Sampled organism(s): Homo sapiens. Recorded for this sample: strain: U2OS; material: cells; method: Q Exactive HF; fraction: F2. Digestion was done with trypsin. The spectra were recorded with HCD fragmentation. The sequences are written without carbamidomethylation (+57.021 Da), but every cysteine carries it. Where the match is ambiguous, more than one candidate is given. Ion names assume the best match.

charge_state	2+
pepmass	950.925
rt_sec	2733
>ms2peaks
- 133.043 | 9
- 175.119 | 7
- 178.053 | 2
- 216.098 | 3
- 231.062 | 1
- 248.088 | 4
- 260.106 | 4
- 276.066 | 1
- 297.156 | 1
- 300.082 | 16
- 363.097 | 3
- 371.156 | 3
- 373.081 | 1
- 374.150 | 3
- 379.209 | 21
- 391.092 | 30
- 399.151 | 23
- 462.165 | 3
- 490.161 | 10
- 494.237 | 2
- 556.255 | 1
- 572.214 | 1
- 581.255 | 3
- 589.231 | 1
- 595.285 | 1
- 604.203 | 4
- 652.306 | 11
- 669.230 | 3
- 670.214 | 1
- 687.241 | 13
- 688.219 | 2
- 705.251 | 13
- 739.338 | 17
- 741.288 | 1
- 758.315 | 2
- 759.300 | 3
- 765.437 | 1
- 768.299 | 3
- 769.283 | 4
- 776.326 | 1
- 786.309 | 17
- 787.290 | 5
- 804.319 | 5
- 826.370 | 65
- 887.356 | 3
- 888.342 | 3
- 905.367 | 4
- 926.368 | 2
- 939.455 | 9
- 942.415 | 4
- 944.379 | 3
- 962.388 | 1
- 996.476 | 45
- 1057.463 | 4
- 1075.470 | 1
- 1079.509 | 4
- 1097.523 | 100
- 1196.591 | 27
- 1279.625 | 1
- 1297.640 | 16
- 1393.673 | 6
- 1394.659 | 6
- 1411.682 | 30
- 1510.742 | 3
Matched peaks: y1 175.12, y3 379.21, y4 494.24, y5 595.29, y6 652.31, y7 739.34, y8 826.37, y9 939.46, y10 996.48, y11 1097.52, y12 1196.59, y13 1297.64, y14 1411.68, y15 1510.74, b2 231.06, b3 391.09, b4 490.16, b5 604.20, b6 705.25, b7 804.32, b8 905.37, b9 962.39, b10 1075.47, y11-H2O 1079.51, y13-H2O 1279.63, y14-H2O 1393.67, y14-NH3 1394.66, b3-H2O 373.08, b6-H2O 687.24, b6-NH3 688.22, b7-H2O 786.31, b7-NH3 787.29, b8-H2O 887.36, b8-NH3 888.34, b9-H2O 944.38, b10-H2O 1057.46, a3 363.10, a4 462.17, a7 776.33, p-NH3^2 942.42, internal-NT 216.10, internal-CV 260.11, internal-DC 276.07, internal-CVN 374.15, imm C(cam) 133.04
Candidates:
1) DDCVNTVTGISSGTDGFR (99%)
Modifications: only the fixed ones
Theoretical neutral mass: 1899.8269 Da
Intensity explained: 87%
Cleavages seen: 15 of 17
Source protein: Zinc finger protein 644 (ZNF644, Q9H582)
Location: 235-252
Organism: Homo sapiens
Precursor neutral mass: 1899.835 Da